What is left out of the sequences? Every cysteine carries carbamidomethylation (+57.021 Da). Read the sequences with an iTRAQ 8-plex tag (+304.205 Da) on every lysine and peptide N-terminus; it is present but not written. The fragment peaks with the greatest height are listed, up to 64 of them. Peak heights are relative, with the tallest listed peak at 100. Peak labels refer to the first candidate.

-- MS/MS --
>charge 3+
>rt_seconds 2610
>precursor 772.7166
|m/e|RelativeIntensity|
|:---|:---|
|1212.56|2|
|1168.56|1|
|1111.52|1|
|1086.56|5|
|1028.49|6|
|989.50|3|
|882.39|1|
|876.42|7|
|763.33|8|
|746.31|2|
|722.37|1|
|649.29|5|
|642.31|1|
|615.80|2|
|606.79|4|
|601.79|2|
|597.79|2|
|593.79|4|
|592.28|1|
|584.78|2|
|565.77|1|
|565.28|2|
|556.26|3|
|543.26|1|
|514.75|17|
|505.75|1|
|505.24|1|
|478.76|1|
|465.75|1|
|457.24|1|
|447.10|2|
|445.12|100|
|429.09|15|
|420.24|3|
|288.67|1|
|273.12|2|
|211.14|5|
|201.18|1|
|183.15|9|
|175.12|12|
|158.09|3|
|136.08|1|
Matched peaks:
175.12  y_1
505.24  y_4
649.29  y_6
763.33  y_7
876.42  y_8
989.50  y_9
1086.56  y_10
420.24  b_1
288.67  b_2²⁺
457.24  b_5²⁺
1028.49  b_6
514.75  b_6²⁺
565.28  b_7²⁺
615.80  b_8²⁺
158.09  y_1-NH3
273.12  y_2-NH3
746.31  y_7-NH3
722.37  b_3-NH3
505.75  b_6-H2O²⁺
1111.52  b_7-H2O
556.26  b_7-H2O²⁺
1212.56  b_8-H2O
606.79  b_8-H2O²⁺
136.08  immonium Y
565.77  b_7²⁺ M+1
Candidate: DRYSSDTTPLLNGSSQDR, probability 99%
Modified residues: only the fixed ones | Formula: C88[13C]7H154N29[15N]O37 | Monoisotopic mass: 2315.1296 Da | Error: -0.7 ppm | Backbone bonds with an ion: 12 of 17 | Source protein: Golgi SNAP receptor complex member 1 (Gosr1, Q62931) | Position in protein: 48-65 | Observed mass: 2315.128 Da

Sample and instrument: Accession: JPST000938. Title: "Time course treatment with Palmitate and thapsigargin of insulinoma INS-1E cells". Material from Rattus rattus was analysed. For digestion, trypsin was used. Setup: LTQ Orbitrap Velos, HCD.